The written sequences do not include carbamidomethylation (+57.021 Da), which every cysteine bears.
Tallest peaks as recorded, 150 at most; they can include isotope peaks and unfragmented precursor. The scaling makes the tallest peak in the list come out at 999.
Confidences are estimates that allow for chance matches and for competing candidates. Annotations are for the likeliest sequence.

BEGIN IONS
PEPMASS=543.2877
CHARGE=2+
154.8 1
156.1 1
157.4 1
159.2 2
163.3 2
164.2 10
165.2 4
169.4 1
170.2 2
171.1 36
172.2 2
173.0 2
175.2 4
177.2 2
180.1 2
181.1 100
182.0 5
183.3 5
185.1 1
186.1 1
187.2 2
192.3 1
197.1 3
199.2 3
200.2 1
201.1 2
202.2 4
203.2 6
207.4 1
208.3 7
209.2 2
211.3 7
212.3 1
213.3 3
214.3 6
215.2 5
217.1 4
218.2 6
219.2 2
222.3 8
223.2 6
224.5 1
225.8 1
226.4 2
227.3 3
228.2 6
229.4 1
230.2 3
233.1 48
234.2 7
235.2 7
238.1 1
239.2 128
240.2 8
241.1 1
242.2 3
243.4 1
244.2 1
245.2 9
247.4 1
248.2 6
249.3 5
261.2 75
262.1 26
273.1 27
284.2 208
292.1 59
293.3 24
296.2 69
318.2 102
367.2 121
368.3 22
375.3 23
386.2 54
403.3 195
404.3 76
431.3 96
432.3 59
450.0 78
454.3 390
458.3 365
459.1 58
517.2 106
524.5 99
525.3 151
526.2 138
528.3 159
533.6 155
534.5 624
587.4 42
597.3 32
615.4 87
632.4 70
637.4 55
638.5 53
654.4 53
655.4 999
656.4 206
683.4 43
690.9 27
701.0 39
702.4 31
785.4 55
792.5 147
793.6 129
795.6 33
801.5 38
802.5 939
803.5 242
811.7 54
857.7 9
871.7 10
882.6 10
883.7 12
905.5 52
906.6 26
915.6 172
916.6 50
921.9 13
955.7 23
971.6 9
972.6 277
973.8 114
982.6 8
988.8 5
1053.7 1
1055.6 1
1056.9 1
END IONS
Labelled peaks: 181.1 is y1, 296.2 is y2, 367.2 is y3, 454.3 is y4, 655.4 is y6, 802.5 is y7, 915.6 is y8, 458.3 is y8²⁺, 972.6 is y9, 171.1 is b2, 284.2 is b3, 431.3 is b4, 632.4 is b6, 905.5 is b9, 637.4 is y6-H2O, 785.4 is y7-NH3, 528.3 is b5-NH3, 615.4 is b6-NH3, 702.4 is b7-NH3, 403.3 is a4, 534.5 is prec-H2O²⁺, 368.3 is y3+i, 656.4 is y6+i, 803.5 is y7+i, 906.6 is b9+i, 916.6 is y8+i, 973.8 is y9+i
Candidate: IGLFNSSADR(+6) [99%]
Calculated monoisotopic mass: 1084.5609 Da
Matched intensity: 70%
Cleavages seen: 8 of 9
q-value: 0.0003
Source protein: Glycogen [starch] synthase, muscle (GYS1, P13807)
Measured neutral mass: 1084.561 Da
Order not fixed by the main ion series: N5-S6

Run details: Sample source (organism): Homo sapiens. Sample conditions: strain: Flp-In T-REx 293; material: cells; time: 3 h induction. Digestion was done with trypsin. Spectra were acquired on LTQ Orbitrap Elite. Low-resolution MS/MS; allow 0.5 m/z on fragment masses.